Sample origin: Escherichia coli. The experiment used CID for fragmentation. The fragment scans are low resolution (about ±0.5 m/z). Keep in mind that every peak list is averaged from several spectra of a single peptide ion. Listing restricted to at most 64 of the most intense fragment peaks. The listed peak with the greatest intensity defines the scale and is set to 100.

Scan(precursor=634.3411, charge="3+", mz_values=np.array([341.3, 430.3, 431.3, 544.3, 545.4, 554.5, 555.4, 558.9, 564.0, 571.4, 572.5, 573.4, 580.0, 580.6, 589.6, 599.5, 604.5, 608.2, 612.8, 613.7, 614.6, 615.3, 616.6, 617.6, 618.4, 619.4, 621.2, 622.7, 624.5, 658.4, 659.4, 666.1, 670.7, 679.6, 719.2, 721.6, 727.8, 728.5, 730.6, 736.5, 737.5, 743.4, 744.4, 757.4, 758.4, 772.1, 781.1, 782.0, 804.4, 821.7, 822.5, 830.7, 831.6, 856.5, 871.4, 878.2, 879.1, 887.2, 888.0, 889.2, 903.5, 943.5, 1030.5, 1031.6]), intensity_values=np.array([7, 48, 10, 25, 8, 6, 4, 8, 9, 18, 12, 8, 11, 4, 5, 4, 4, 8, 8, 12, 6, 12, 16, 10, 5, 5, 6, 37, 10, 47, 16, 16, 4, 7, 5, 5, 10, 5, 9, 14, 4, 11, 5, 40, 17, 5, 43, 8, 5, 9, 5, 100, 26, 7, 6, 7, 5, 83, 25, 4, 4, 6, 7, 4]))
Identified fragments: b3 at 341.3 | y4 at 430.3 | y4+i at 431.3 | y5 at 544.3 | y5+i at 545.4 | b11-H2O^2 at 564.0 | b5 at 571.4 | y11^2 at 580.0 | b12^2 at 622.7 | y6 at 658.4 | y6+i at 659.4 | y13^2 at 666.1 | b13^2 at 679.6 | y14^2 at 730.6 | b14^2 at 736.5 | b7 at 743.4 | b7+i at 744.4 | y7 at 757.4 | y7+i at 758.4 | y15^2 at 781.1 | y16^2 at 830.7 | y8 at 856.5 | y17^2 at 887.2 | y9 at 943.5 | y10 at 1030.5 | y10+i at 1031.6
Candidates:
1. KIVTEGDKSSVVNNPTGR	99%
Mods: none; Elemental formula: C79H137N25O29; Theoretical neutral mass: 1900.0014 Da; Explained intensity: 67%; Bonds covered: 13 of 17